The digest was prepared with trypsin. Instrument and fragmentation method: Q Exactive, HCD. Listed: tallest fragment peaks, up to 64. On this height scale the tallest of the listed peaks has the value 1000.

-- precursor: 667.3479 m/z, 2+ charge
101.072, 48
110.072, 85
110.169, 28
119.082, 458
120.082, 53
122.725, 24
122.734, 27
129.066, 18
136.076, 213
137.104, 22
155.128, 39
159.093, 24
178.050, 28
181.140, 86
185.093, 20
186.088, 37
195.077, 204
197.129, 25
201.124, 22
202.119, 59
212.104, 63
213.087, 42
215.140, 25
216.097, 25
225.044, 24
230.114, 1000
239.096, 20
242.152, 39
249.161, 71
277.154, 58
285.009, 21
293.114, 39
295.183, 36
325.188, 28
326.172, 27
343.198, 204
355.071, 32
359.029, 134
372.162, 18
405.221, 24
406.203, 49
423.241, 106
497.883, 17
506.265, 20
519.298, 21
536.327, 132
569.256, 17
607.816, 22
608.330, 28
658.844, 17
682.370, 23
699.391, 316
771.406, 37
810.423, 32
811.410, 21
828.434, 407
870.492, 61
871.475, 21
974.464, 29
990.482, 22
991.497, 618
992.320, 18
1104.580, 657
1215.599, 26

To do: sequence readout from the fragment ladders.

Charge 2+ and m/z 667.3479 put the neutral mass of the precursor at 1332.681 Da.

The y ladder begins at 19.018 (water plus a proton) and is read from the C-terminus:
y1 181.140: +162.122 = R(+6.02)
y2 295.183: +114.043 = N
y3 423.241: +128.058 = Q
y4 536.327: +113.086 = L/I
y5 699.391: +163.064 = Y
y6 828.434: +129.043 = E
y7 991.497: +163.063 = Y
y8 1104.580: +113.083 = L/I
Delta (MH+ - last y): 229.11 = a gap that could be Q + T

From the N-terminus, the b series, with one proton (1.007) as its origin:
b2 230.114: +229.107 = a gap that could be Q + T
b3 343.198: +113.084 = L/I
b4 506.265: +163.067 = Y

Together the steps give [229.107]LYEYLQNR[+6.0201], with each open stretch written as its mass. Read L as L or I.

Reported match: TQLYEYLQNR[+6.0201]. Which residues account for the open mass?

TQ accounts for the 229.107 gap (calc. 229.106).
Peptide mass: 1332.677 Da (calculated).

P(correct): 99%
Annotated peaks: {"101.072": "Q immonium", "136.076": "Y immonium", "181.140": "y1", "202.119": "a2", "212.104": "b2-H2O", "213.087": "b2-NH3", "230.114": "b2", "242.152": "int QL", "249.161": "int LY-CO", "277.154": "int LY", "293.114": "int YE", "295.183": "y2", "325.188": "b3-H2O", "326.172": "b3-NH3", "343.198": "b3", "406.203": "y6-NH3 2+", "423.241": "y3", "506.265": "b4", "519.298": "y4-NH3", "536.327": "y4", "607.816": "y9-H2O 2+", "682.370": "y5-NH3", "699.391": "y5", "810.423": "y6-H2O", "811.410": "y6-NH3", "828.434": "y6", "974.464": "y7-NH3", "991.497": "y7", "1104.580": "y8"}